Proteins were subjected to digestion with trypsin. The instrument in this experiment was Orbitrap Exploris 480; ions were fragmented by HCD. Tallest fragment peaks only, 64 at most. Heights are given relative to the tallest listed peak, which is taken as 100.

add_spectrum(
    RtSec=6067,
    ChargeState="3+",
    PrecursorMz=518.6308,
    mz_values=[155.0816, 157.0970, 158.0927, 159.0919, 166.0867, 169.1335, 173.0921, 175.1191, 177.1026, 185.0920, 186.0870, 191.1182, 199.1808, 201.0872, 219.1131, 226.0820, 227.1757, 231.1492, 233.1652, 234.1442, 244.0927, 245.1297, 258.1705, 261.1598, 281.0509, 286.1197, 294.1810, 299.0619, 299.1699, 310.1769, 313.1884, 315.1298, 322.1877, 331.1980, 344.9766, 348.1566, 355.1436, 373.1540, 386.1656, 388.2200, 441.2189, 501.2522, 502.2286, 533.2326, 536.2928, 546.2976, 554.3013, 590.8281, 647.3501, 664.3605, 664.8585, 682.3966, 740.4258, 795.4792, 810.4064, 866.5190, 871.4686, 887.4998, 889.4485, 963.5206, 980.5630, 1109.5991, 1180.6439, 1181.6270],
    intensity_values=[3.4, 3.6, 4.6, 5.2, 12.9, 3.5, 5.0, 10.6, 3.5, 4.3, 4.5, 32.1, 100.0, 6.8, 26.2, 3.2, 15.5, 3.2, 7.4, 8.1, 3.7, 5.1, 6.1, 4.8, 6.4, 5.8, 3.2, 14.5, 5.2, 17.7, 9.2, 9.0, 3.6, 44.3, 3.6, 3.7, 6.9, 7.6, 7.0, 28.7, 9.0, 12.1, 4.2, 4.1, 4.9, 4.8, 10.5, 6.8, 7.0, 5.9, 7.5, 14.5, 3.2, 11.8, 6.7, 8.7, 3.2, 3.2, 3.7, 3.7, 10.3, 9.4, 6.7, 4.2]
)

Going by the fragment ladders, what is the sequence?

The 3+ precursor at m/z 518.6308 corresponds to a neutral mass of 1552.871 Da.

y-ion series, C-terminus onward, starting at 19.018 (water plus a proton):
y2 310.1769: +291.1591 = possibly K + Y
y3 441.2189: +131.0420 = M
y4 554.3013: +113.0824 = L/I
y5 682.3966: +128.0953 = K
y6 795.4792: +113.0826 = L/I
y7 866.5190: +71.0398 = A
y8 980.5630: +114.0440 = N
y9 1109.5991: +129.0361 = E
y10 1180.6439: +71.0448 = A
Mass difference, last y ion to MH+: 373.23 = an unread stretch

What the steps support is <373.23>AENALKLM<291.1591>; they leave the rest open. Read L as L or I.

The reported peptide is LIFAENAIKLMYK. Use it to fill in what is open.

373.23 Da is LIF, whose residues add up to 373.237.
291.1591 Da is YK, whose residues add up to 291.158.
The peptide's calculated mass is 1552.869 Da.

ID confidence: 99%
Annotated peaks:
199.1808 → a2+
227.1757 → b2+
299.1699 → internal NAI
310.1769 → y2+
315.1298 → internal AEN
348.1566 → internal FAE
386.1656 → internal AENA
441.2189 → y3+
536.2928 → y4-H2O+
546.2976 → y9-H2O++
554.3013 → y4+
590.8281 → y10++
664.3605 → y11++
664.8585 → y11++ M+1
682.3966 → y5+
795.4792 → y6+
866.5190 → y7+
980.5630 → y8+
1109.5991 → y9+
1180.6439 → y10+